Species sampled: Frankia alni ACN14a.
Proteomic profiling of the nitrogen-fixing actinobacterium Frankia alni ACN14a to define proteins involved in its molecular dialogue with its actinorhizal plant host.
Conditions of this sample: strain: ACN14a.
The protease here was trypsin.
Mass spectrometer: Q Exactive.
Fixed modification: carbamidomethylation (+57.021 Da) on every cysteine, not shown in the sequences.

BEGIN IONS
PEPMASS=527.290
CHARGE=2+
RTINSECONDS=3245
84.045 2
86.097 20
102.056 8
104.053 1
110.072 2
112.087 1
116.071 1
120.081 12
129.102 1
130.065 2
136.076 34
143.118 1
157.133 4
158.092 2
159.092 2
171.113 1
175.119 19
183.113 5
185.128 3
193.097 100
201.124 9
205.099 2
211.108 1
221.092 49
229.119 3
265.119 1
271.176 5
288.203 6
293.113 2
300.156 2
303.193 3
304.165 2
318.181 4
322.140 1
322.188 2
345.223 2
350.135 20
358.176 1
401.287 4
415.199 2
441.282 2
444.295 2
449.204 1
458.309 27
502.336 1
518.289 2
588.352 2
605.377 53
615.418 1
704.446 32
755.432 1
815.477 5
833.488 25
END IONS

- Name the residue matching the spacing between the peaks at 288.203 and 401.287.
  Difference 113.084, in line with leucine or isoleucine (L/I) (residue mass 113.084).

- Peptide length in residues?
  It contains 9 residues.

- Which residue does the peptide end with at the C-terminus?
  Residue: arginine (R).

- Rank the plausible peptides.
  {"GYEVFGLIR": 0.99}

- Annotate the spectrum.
  175.12 y1
288.20 y2
401.29 y3
458.31 y4
605.38 y5
303.19 y5²⁺
704.45 y6
833.49 y7
221.09 b2
350.14 b3
449.20 b4
158.09 y1-NH3
271.18 y2-NH3
441.28 y4-NH3
588.35 y5-NH3
815.48 y7-H2O
193.10 a2
322.14 a3
518.29 precursor-H2O²⁺
143.12 GL-CO internal
171.11 GL internal
201.12 EV-CO internal
205.10 FG internal
211.11 EV-H2O internal
229.12 EV internal
265.12 YE-CO internal
293.11 YE internal
304.17 VFG internal
318.18 FGL internal
84.05 E-H2O immonium
86.10 L/I immonium
102.06 E immonium
112.09 R-NH3 immonium
120.08 F immonium
136.08 Y immonium